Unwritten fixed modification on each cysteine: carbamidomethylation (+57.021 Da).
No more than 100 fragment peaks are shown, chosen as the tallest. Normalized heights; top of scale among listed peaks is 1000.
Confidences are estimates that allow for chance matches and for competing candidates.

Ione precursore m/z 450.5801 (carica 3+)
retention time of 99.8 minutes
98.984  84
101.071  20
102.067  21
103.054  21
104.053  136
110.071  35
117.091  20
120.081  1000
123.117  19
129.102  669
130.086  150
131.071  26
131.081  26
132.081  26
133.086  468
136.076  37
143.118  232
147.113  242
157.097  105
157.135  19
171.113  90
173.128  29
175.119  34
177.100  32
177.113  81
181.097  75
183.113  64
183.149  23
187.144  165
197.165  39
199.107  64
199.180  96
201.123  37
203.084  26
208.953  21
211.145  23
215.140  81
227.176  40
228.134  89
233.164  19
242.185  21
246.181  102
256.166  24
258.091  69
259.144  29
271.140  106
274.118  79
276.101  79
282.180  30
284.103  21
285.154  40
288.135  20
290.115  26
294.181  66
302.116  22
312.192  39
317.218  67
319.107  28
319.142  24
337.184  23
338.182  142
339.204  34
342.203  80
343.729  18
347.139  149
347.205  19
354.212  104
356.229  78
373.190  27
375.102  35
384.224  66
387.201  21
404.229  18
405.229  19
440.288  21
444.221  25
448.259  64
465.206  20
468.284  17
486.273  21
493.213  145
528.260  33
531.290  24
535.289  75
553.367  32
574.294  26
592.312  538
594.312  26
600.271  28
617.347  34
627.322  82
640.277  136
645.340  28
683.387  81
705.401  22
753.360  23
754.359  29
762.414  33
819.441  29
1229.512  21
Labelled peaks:
y1 +K 147.11
y2 +V 246.18
y3 +A 317.22
y4 +M 448.26
y5 +S 535.29
y6 +G 592.31
y7 +L 705.40
y8 +G 762.41
y9 +G 819.44
b2 +VG 157.10
b3 +V 256.17
b5 +AG 384.22
b6 +F 531.29
b8 +GG 645.34
y1-NH3 130.09
y5-H2O²⁺ 259.14
y6-H2O 574.29
b8-H2O 627.32
a2 129.10
a5 356.23
internal VA-CO 143.12
internal VA 171.11
internal MA 203.08
internal GVA 228.13
internal GSM-H2O 258.09
internal GSM 276.10
internal GVAG 285.15
internal SMA 290.12
internal GFGG 319.14
internal GSMA 347.14
imm(M) 104.05
imm(F) 120.08
Top candidate: VGVAGFGGLGSMAVK (confidence 99%)
Monoisotopic mass: 1348.7173 Da; Bond coverage: 12 of 14; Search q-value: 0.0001; Residues whose order the peaks leave open: V1-G2, A4-G5

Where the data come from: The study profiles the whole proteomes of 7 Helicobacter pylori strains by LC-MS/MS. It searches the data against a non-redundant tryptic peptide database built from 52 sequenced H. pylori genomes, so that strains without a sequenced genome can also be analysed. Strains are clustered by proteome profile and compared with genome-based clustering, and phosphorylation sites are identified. Recorded for this sample: organism: Helicobacter pylori. Digestion was done with trypsin.